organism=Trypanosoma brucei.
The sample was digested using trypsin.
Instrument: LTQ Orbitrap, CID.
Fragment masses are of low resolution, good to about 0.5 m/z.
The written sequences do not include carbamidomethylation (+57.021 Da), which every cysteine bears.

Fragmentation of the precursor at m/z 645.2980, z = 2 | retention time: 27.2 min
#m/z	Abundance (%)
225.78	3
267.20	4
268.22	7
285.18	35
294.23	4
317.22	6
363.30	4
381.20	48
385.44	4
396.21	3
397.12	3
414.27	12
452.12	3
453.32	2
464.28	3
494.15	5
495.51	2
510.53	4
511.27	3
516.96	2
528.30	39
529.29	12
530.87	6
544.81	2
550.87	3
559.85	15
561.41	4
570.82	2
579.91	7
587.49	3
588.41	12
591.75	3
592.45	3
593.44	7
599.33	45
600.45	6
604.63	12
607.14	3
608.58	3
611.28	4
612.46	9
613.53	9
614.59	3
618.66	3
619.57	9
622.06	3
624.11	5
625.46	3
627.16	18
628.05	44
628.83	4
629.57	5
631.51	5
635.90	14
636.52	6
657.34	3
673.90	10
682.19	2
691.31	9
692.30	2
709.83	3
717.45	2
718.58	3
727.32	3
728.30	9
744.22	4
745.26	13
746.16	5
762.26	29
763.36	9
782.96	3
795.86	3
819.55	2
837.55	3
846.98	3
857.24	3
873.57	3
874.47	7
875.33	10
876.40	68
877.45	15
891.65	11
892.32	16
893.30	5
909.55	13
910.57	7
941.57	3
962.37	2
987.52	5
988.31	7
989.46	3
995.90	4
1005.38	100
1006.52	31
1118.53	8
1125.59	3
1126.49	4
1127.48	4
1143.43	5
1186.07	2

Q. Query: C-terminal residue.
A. That is lysine (K).

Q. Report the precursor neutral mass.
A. 1288.581 Da, found by subtracting 1.00728 from the m/z and multiplying the difference by 2.

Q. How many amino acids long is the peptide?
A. It has 11 residues.

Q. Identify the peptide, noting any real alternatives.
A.
#1 NGLENYAFSM(+15.99)K | 0.99

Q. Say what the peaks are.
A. 267.20: b3-H2O; 268.22: b3-NH3; 285.18: b3; 294.23: y2; 381.20: y3; 396.21: b4-H2O; 397.12: b4-NH3; 414.27: b4; 528.30: y4 or b5; 559.85: y9++; 588.41: y10++; 599.33: y5; 600.45: y5 iso1; 691.31: b6; 692.30: b6 iso1; 745.26: b7-NH3 or y6-NH3; 762.26: y6 or b7; 876.40: y7; 877.45: y7 iso1; 892.32: b8-NH3; 893.30: b8-NH3 iso1; 909.55: b8; 910.57: b8 iso1; 987.52: y8-H2O; 1005.38: y8; 1006.52: y8 iso1; 1118.53: y9; 1126.49: b10-NH3; 1143.43: b10

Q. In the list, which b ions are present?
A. b3, b4, b6, b8 and b10.

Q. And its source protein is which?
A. Heat shock 70 kDa protein 4 (P11145), residues 543 to 553; the same sequence is also encoded elsewhere (other genes: 1).